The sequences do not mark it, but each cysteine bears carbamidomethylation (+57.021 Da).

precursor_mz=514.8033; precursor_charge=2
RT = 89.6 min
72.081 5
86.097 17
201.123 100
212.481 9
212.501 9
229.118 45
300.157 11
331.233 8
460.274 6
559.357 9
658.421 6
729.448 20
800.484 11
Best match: DLAAVVELAK, 99%
Formula: C46H81N11O15; Precursor error: +0.7 ppm; Explained intensity: 89%; Observed mass: 1027.592 Da; Order not shown by the fragments: D1-L2, L8-K10
Fragment ions:
| m/z | ion |
|---|---|
| 331.233 | y3 |
| 460.274 | y4 |
| 658.421 | y6 |
| 729.448 | y7 |
| 800.484 | y8 |
| 229.118 | b2 |
| 300.157 | b3 |
| 201.123 | a2 |
| 72.081 | V immonium |
| 86.097 | L/I immonium |

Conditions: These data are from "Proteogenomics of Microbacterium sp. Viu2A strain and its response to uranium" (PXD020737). The material is from Microbacterium sp. The sample: strain: Viu2A. Peptides were produced with trypsin as the protease. The peptides were measured on Q Exactive HF.